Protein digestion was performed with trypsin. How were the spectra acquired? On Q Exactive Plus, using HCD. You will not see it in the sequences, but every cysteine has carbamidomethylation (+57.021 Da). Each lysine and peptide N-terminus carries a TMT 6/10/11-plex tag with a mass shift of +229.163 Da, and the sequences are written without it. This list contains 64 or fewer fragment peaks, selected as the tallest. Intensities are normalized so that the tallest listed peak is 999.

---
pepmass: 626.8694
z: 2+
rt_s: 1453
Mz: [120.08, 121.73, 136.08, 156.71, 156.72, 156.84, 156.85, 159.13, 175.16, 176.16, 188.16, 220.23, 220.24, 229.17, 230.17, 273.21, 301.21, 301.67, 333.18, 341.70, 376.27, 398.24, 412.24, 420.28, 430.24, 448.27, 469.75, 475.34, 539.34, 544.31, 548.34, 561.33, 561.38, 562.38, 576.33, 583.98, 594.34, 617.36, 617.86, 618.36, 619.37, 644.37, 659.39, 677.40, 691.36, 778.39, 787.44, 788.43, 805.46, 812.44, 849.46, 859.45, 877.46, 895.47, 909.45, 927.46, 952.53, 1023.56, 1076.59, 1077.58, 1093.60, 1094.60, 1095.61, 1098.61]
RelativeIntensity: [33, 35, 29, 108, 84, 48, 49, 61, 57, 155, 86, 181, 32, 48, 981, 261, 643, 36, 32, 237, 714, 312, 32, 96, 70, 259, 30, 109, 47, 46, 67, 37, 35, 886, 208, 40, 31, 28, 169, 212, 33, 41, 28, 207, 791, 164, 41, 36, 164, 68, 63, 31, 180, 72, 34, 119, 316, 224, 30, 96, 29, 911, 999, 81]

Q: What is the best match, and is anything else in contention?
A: AFQDSVK, high, 99%

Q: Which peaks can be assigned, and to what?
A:
| m/z | ion |
|---|---|
| 120.08 | F immonium |
| 230.17 | cleaved tag |
| 273.21 | a(1) |
| 301.21 | b(1) |
| 376.27 | y(1) |
| 420.28 | a(2) |
| 448.27 | b(2) |
| 475.34 | y(2) |
| 548.34 | a(3) |
| 562.38 | y(3) |
| 576.33 | b(3) |
| 617.86 | p-H2O 2+ |
| 618.36 | p-NH3 2+ |
| 659.39 | y(4)-H2O |
| 677.40 | y(4) |
| 691.36 | b(4) |
| 778.39 | b(5) |
| 787.44 | y(5)-H2O |
| 788.43 | y(5)-NH3 |
| 805.46 | y(5) |
| 849.46 | a(6) |
| 859.45 | b(6)-H2O |
| 877.46 | b(6) |
| 952.53 | y(6) |

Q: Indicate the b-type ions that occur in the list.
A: b1, b2, b3, b4, b5 and b6.

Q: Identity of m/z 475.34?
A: The ion observed at m/z 475.34 is y(2). It represents the last 2 residues (VK), charge 1+.

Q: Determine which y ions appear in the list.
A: y1, y2, y3, y4, y5 and y6.